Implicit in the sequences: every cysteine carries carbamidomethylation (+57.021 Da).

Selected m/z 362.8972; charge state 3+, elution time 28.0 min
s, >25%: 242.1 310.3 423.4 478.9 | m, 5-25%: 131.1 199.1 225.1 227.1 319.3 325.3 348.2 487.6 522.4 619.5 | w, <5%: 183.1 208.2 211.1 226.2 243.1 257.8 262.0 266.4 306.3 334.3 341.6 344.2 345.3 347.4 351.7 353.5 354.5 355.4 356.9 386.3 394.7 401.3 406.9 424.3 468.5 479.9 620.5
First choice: LQILPPHIR
Chance of being right: 99%
Competing matches: none
Chemical formula: C51H87N15O11; Monoisotopic mass: 1085.6709 Da; Explained intensity: 67%; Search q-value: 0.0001; Source protein: Large ribosomal subunit protein uL4m (Tb11.02.3810, Q385G8); Residues: 260-268; Organism: Trypanosoma brucei; Stretches of unproven order: P6-R9
Peak labels: 522.4 [y4], 619.5 [y5], 310.3 [y5++], 423.4 [y7++], 487.6 [y8++], 242.1 [b2], 355.4 [b3], 225.1 [b2-NH3], 620.5 [y5 13C]

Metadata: Sample species: Trypanosoma brucei brucei TREU927. Digested with trypsin. Acquired on LTQ Orbitrap Elite. The fragment scans are low resolution (about ±0.5 m/z).